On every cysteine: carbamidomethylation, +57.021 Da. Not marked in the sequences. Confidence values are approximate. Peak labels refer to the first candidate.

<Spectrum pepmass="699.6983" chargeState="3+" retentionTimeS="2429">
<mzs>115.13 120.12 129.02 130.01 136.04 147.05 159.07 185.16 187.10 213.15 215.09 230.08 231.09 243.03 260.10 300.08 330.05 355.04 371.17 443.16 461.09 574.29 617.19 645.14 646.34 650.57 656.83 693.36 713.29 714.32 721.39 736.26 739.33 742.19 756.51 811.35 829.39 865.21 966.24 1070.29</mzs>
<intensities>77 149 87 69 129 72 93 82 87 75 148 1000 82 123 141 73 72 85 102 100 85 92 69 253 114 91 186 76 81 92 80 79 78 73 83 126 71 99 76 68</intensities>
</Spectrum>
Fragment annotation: 230.08 -> y2, 461.09 -> b4, 574.29 -> b5, 645.14 -> b6, 742.19 -> b7, 829.39 -> b8, 1070.29 -> b10, 656.83 -> b12++, 713.29 -> b13++, 115.13 -> y1-H2O, 213.15 -> y2-NH3, 443.16 -> b4-H2O, 811.35 -> b8-H2O, 617.19 -> a6, 714.32 -> a7, 120.12 -> immonium F
Assignment: FPDTLAPSLQNQLSELLPN [highly likely, 90%]
Molecular formula: C94H149N23O31
Theoretical neutral mass: 2096.0790 Da
Mass error: -2.8 ppm
Intensity explained: 54%
Protein's organism: Drosophila melanogaster

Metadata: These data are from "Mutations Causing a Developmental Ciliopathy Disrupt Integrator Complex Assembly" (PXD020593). The study covers Drosophila melanogaster and Homo sapiens. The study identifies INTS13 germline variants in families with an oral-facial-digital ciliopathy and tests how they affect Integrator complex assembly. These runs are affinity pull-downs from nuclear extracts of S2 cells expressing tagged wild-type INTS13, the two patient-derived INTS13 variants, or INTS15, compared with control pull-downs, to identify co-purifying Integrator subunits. Sample details: strain: S2. The enzyme used for digestion was trypsin. Instrument = Orbitrap Fusion. Low-resolution MS/MS; allow 0.5 m/z on fragment masses.